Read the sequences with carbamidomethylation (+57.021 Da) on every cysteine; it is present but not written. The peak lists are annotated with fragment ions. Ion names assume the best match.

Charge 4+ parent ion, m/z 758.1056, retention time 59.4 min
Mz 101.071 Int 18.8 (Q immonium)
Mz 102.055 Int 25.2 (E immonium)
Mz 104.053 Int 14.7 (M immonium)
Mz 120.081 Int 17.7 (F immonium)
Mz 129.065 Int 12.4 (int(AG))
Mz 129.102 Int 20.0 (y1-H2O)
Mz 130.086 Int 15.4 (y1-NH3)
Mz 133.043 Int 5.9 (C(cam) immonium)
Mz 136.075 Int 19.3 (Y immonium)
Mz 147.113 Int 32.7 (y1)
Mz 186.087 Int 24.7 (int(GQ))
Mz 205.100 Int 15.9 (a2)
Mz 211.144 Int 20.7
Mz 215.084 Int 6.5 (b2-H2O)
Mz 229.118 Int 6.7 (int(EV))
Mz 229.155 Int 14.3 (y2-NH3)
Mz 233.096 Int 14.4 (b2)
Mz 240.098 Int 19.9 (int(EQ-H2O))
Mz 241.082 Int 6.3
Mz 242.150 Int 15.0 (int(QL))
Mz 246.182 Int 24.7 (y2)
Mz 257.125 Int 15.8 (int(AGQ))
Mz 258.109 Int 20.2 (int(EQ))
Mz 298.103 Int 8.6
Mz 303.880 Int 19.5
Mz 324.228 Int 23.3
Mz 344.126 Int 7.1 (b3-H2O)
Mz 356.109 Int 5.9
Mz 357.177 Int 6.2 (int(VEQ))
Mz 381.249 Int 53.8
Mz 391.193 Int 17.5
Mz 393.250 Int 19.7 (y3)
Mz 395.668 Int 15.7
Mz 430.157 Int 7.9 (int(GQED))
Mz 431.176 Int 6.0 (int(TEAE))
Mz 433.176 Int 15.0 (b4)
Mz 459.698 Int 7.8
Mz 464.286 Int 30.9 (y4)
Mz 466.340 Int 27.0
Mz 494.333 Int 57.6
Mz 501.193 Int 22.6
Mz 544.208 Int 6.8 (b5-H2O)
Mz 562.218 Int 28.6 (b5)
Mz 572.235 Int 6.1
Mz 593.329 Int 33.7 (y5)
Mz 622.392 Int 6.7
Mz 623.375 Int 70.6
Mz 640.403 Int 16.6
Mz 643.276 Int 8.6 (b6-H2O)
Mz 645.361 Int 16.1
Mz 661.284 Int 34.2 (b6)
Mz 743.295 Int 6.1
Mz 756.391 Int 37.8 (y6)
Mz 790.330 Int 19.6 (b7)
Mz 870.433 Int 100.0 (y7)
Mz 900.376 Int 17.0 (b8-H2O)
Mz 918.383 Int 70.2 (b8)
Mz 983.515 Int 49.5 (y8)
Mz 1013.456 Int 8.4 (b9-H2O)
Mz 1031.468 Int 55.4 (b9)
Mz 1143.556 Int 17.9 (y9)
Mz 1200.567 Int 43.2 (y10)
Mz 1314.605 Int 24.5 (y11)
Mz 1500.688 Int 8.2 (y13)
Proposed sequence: MTEAEVEQLLAGQEDANGCINYEAFVK
Est. probability: 99%
Mass error: +4.6 ppm
Share of listed intensity explained: 71%
Bonds covered: 19 of 26
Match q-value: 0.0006
Residues whose order the peaks leave open: M1-T2, E3-A4, L10-E14, D15-A16

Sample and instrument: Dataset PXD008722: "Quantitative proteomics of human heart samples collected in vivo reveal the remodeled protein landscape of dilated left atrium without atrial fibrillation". Organism: Homo sapiens. Conditions of this sample: material: right atrium biopsy; clinical group: mitral valve regurgitation; fraction: 11. Peptides were generated by digestion with trypsin. The instrument in this experiment was Q Exactive; ions were fragmented by HCD.